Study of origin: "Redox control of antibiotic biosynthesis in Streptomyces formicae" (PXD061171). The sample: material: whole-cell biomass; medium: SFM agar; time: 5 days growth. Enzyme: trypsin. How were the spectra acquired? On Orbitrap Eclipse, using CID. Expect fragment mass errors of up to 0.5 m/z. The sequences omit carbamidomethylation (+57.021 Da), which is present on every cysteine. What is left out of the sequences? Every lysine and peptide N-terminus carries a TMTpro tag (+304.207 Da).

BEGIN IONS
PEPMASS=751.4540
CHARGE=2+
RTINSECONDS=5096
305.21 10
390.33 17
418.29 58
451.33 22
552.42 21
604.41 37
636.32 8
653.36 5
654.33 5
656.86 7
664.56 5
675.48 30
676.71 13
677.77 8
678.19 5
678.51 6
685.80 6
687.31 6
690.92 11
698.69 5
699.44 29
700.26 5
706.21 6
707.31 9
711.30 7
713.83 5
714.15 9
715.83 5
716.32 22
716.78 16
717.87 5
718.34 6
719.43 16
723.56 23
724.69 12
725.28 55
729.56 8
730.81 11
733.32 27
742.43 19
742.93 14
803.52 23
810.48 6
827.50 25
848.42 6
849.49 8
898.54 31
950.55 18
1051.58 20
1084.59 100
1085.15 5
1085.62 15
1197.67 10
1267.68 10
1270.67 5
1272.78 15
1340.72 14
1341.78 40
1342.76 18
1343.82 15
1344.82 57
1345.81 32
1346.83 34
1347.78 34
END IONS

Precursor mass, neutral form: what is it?
1500.893 Da; that is (m/z − 1.00728) times 2.

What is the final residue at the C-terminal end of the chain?
The residue is lysine (K).

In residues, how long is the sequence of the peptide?
7 residues long.

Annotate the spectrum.
m/z 451.33: y1+
m/z 552.42: y2+
m/z 699.44: y3+
m/z 827.50: y4+
m/z 898.54: y5+
m/z 1084.59: y6+
m/z 418.29: b1+
m/z 604.41: b2+
m/z 675.48: b3+
m/z 803.52: b4+
m/z 950.55: b5+
m/z 1051.58: b6+
m/z 810.48: y4-NH3+
m/z 390.33: a1+
m/z 742.43: precursor-H2O++
m/z 700.26: y3+ 13C

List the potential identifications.
IWAQFTK [confident]

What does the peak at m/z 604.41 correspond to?
The annotation at m/z 604.41 is b2+, which stands for the first 2 residues (IW), charge 1+.

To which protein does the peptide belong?
Multimodular transpeptidase-transglycosylase (KY5_3031, A0A291Q8L8), residues 674 to 680.

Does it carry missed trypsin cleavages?
No, none.